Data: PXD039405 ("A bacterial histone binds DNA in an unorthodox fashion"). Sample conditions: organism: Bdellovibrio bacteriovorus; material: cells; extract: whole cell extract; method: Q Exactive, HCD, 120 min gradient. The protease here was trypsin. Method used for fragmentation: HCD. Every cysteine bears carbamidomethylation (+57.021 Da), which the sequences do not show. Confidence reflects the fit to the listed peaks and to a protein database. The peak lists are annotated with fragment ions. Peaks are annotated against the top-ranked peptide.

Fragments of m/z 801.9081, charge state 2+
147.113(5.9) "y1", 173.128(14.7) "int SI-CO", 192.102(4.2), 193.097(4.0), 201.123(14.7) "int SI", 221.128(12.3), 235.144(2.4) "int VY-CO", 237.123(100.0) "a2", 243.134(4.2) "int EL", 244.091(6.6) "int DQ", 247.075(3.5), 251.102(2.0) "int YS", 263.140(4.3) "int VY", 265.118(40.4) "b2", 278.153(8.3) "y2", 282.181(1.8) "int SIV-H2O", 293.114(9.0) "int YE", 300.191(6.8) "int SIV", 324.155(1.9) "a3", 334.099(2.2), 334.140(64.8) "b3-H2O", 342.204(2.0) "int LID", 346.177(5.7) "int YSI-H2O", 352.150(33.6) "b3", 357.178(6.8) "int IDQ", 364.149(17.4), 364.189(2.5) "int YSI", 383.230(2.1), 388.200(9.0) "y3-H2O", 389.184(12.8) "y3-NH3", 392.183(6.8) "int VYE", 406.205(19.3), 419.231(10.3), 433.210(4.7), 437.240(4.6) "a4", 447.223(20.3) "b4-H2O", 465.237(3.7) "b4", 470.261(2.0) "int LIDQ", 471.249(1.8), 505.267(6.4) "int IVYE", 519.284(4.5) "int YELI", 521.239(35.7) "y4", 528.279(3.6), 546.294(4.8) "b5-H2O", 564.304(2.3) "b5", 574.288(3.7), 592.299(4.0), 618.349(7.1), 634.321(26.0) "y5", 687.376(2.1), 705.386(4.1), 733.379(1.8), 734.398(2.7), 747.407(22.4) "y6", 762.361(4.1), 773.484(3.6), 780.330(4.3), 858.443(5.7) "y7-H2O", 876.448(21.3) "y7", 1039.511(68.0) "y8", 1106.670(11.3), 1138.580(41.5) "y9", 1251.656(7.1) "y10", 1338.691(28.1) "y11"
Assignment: TYSIVYELIDQMK
Confidence: 99%
Calculated mass: 1601.8011 Da
Error: +0.3 ppm
Matched intensity: 83%
Cleavages seen: 10 of 12
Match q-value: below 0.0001
Protein match: Translation initiation factor IF-2 (infB, Q6MMS6)
Organism: Bdellovibrio bacteriovorus